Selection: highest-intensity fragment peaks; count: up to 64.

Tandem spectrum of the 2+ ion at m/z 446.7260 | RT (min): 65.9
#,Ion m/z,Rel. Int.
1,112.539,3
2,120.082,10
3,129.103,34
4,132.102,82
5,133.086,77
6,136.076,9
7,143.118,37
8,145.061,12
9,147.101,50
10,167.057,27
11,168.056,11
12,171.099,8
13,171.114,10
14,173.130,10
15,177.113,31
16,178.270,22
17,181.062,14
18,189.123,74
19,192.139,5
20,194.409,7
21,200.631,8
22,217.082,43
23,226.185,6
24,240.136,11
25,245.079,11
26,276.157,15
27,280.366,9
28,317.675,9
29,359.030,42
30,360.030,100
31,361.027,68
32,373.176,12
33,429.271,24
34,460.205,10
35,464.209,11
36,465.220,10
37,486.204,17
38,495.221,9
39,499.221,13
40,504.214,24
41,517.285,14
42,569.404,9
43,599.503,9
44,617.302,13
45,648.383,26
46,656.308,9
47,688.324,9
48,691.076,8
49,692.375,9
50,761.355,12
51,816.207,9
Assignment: DEKMLSGL
Reliability: 0.99
Molecular formula: C37H65N9O14S; Precursor error: +0.3 ppm; Explained intensity: 31%; Cleavages seen: 6 of 7; Order taken from the database: D1-E2
Assigned peaks:
  132.102 y1
  189.123 y2
  276.157 y3
  648.383 y6
  245.079 b2
  373.176 b3
  504.214 b4
  617.302 b5
  761.355 b7
  171.114 y2-H2O
  486.204 b4-H2O
  217.082 a2

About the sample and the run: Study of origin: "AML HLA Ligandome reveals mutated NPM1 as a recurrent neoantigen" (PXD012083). The sample analysed here came from Homo sapiens. Experimental condition: clinical group: acute myeloid leukemia; extract: HLA-bound peptides (immunoprecipitation). The experiment did not involve protease digestion of the sample. Frag. method: HCD.